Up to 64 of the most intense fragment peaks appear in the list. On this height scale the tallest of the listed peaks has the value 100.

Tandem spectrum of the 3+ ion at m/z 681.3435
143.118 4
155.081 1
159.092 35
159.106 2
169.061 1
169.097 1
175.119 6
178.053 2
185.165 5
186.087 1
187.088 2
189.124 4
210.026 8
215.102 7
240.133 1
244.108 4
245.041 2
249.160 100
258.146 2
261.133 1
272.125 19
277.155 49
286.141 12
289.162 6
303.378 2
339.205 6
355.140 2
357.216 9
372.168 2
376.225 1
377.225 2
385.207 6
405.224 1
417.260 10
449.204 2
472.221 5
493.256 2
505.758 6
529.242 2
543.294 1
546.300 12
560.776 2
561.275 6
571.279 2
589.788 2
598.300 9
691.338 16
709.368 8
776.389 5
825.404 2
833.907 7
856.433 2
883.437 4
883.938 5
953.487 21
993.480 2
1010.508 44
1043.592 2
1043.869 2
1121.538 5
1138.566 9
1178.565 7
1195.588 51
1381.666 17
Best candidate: YLVDGLWGQGPFYEKNR
Probability: 0.99
PTMs: none
Calculated mass: 2041.0058 Da
Precursor mass error: +1.4 ppm
Intensity explained: 88%
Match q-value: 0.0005
Ions assigned: 175.119 y1 | 289.162 y2 | 417.260 y3 | 546.300 y4 | 709.368 y5 | 856.433 y6 | 953.487 y7 | 1010.508 y8 | 505.758 y8++ | 1138.566 y9 | 1195.588 y10 | 598.300 y10++ | 1381.666 y11 | 691.338 y11++ | 776.389 y13++ | 833.907 y14++ | 883.437 y15++ | 277.155 b2 | 376.225 b3 | 993.480 y8-NH3 | 1121.538 y9-NH3 | 561.275 y9-NH3++ | 1178.565 y10-NH3 | 589.788 y10-NH3++ | 249.160 a2 | 155.081 int(GP) | 186.087 int(GQ) | 215.102 int(VD) | 240.133 int(EK-H2O) | 244.108 int(WG) | 258.146 int(EK) | 272.125 int(VDG) | 286.141 int(DGL) | 372.168 int(WGQ) | 385.207 int(LVDG) | 472.221 int(DGLW) | 159.092 imm. W | 883.938 y15++ 13C

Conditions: The digesting enzyme was trypsin. The instrument was Q Exactive HF, and the fragmentation method was HCD.